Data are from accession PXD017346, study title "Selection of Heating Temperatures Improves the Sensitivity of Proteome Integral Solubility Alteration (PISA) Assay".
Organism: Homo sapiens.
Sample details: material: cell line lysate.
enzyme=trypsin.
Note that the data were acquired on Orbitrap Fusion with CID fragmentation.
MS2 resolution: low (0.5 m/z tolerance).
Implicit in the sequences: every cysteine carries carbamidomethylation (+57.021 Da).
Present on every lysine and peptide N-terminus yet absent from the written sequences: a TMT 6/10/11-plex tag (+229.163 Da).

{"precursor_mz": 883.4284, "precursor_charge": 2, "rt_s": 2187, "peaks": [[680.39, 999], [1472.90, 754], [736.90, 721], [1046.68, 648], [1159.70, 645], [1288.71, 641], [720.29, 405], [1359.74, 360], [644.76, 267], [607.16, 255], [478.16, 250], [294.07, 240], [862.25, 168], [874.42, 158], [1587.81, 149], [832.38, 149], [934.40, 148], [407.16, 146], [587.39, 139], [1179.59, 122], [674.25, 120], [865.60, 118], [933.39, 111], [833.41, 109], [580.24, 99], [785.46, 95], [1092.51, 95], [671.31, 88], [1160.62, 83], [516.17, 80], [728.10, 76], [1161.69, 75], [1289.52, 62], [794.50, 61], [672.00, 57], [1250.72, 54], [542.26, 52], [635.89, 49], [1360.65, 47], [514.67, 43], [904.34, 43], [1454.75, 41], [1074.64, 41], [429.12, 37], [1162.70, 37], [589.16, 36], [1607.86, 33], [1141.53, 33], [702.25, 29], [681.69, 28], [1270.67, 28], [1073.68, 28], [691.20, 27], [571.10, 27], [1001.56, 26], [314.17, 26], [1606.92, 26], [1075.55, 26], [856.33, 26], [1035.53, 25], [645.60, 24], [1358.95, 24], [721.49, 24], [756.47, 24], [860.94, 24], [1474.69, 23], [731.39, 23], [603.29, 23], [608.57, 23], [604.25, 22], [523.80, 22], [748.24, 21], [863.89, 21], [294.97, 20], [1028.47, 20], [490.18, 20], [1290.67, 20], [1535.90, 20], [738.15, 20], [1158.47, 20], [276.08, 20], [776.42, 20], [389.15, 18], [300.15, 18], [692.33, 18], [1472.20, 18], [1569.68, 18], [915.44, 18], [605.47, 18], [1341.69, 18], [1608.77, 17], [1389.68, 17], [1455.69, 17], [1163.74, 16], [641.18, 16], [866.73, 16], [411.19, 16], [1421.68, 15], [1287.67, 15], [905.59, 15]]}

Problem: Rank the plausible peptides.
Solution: DGNASGTTLLEALDC
Confidence: very high

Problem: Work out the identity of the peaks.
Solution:
ion	m/z
b13	1472.90
b9	1046.68
b10	1159.70
b11	1288.71
y6	720.29
b12	1359.74
y5	607.16
y4	478.16
y2	294.07
precursor-H2O++	874.42
b14	1587.81
b7	832.38
y8	934.40
y3	407.16
b4	587.39
y11	1179.59
b5	674.25
b8	933.39
y7	833.41
y10	1092.51
b10 isotope	1160.62
b3	516.17
b11 isotope	1289.52
y12	1250.72
b12 isotope	1360.65
b13-H2O	1454.75
y10-H2O	1074.64
y5-H2O	589.16
b10-H2O	1141.53
y6-H2O	702.25
b11-H2O	1270.67
y10-H2O isotope	1075.55
y9	1035.53
y6 isotope	721.49
b6	731.39
b9-H2O	1028.47
b8-H2O	915.44
b12-H2O	1341.69

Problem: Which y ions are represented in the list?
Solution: y2, y3, y4, y5, y6, y7, y8, y9, y10, y11 and y12.

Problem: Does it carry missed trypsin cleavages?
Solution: The peptide contains none.

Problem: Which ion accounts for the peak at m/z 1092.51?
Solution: m/z 1092.51 is identified as y10, representing the last 10 residues (GTTLLEALDC), charge 1+.